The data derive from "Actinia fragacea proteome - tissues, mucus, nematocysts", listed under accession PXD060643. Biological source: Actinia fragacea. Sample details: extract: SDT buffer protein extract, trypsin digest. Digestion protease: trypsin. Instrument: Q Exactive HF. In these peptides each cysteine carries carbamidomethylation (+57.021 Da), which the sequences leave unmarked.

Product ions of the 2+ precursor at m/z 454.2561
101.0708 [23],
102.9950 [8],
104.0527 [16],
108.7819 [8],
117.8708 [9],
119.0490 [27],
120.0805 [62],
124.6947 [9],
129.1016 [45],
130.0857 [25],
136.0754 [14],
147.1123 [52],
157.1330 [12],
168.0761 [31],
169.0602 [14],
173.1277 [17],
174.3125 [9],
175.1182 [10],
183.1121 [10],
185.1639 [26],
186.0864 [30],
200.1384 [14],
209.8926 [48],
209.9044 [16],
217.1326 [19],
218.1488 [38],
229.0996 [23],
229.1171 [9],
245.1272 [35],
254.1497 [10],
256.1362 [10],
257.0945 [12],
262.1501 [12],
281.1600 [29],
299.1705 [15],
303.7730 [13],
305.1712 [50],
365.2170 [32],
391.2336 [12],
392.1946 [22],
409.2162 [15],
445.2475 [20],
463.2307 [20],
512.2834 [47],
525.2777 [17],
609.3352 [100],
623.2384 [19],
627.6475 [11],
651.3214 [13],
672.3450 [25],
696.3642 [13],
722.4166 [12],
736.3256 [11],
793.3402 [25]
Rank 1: QGLPFFAK
P(correct): 99%
Mods: none
Elemental formula: C45H66N10O10
Calculated monoisotopic mass: 906.4963 Da
Bonds covered: 6 of 7
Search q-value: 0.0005
Source protein: Apoptosis inhibitor 5-like (LOC116306819, A0A6P8J5X7)
Residues: 246-253
Fragment annotation:
* 101.0708 = a1
* 120.0805 = imm F
* 129.1016 = y1-H2O
* 130.0857 = y1-NH3
* 147.1123 = y1
* 168.0761 = b2-H2O
* 169.0602 = b2-NH3
* 186.0864 = b2
* 200.1384 = y2-H2O
* 217.1326 = int PF-CO
* 218.1488 = y2
* 245.1272 = int PF
* 281.1600 = b3-H2O
* 299.1705 = b3
* 305.1712 = y5 2+
* 365.2170 = y3
* 392.1946 = int PFF
* 445.2475 = precursor-H2O 2+
* 463.2307 = int PFFA
* 512.2834 = y4
* 525.2777 = b5-H2O
* 609.3352 = y5
* 672.3450 = b6-H2O
* 722.4166 = y6